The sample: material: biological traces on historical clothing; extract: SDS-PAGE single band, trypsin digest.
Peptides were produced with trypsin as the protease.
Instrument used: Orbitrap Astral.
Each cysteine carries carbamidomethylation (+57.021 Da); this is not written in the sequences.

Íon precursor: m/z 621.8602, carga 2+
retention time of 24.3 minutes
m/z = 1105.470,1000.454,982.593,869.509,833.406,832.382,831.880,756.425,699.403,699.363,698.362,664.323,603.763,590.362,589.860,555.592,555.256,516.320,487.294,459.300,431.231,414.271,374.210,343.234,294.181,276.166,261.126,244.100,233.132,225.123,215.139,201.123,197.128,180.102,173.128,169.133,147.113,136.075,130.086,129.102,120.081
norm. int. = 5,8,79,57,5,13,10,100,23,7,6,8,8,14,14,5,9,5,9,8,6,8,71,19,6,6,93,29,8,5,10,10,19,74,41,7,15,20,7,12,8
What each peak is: 129.102 y_1-H2O, 130.086 y_1-NH3, 147.113 y_1, 197.128 b_2-CH4SO, 233.132 a_2, 261.126 b_2, 343.234 y_3, 374.210 b_3, 414.271 y_4, 431.231 int. M(+15.99)LLG, 459.300 a_4, 487.294 b_4, 589.860 parent-CH4SO(2+), 590.362 parent-CH4SO(2+) 13C, 699.403 y_7, 756.425 y_8, 869.509 y_9, 982.593 y_10
Putative peptide: IM(+15.99)LLGPTSAPVK (likely); LM(+15.99)LLGPTSAPVK (long shot)